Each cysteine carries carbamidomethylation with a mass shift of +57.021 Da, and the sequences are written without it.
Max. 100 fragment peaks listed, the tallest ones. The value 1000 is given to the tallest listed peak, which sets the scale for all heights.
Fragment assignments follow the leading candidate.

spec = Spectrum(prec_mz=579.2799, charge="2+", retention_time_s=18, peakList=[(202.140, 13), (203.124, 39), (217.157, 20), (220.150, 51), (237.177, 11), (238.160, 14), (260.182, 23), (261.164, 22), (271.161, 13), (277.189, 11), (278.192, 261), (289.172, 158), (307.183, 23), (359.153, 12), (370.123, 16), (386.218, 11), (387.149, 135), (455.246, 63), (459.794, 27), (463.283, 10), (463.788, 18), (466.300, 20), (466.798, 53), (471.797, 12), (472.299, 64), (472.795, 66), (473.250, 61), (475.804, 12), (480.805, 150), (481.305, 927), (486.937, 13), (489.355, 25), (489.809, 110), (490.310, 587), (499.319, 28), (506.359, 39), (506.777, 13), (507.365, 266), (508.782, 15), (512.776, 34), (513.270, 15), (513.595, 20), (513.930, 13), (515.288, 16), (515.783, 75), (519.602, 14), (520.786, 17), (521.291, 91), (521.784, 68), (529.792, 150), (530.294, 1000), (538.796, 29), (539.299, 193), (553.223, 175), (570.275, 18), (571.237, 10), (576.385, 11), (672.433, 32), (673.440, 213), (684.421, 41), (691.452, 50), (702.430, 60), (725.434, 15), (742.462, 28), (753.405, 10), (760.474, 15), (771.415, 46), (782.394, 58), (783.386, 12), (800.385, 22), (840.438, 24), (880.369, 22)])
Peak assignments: y2 +PR(+6) at 278.192, y4 +PK(+4) at 507.365, y6 +PS(ph) at 771.415, b2 +GR(+6) at 220.150, b3 +S(ph) at 387.149, b7 at 880.369, y2-H2O at 260.182, y2-NH3 at 261.164, y4-H2O at 489.355, y5-H3PO4 at 576.385, y6-H3PO4 at 673.440, y6-H2O at 753.405, y7-H3PO4 at 840.438, b2-H2O at 202.140, b2-NH3 at 203.124, b3-H3PO4 at 289.172, b3-NH3 at 370.123, b5-H3PO4 at 553.223, b7-H3PO4 at 782.394, a3 at 359.153, prec-H3PO4++ at 530.294, prec-H2O++ at 570.275
Best hit: GR(+6)S(ph)PS(ph)PK(+4)PR(+6) - highly likely
PTMs: a heavy SILAC label on R2, phosphorylation on S3, phosphorylation on S5, a SILAC label on K7 and a heavy SILAC label on R9; Formula: C29[13C]12H70[2H]4N16O18P2; Monoisotopic mass: 1156.5496 Da; Mass error: -3.7 ppm; Matched intensity: 43%; Cleavages seen: 4 of 8; From protein: Serine/arginine repetitive matrix protein 2 (SRRM2, Q9UQ35); Protein positions: 1760-1768

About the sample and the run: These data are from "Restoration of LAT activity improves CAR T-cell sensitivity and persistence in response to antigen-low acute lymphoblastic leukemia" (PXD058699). The sample under study is from Homo sapiens. Experimental condition: strain: Jurkat (CD22BBz CAR clone) co-incubated with NALM6; material: cells; time: 15 min co-incubation; extract: phosphopeptides (TiO2 and Fe-NTA enrichment); fraction: high pH fraction 6. The digestion used trypsin. Fragmentation was carried out by HCD, with Q Exactive HF-X as the instrument.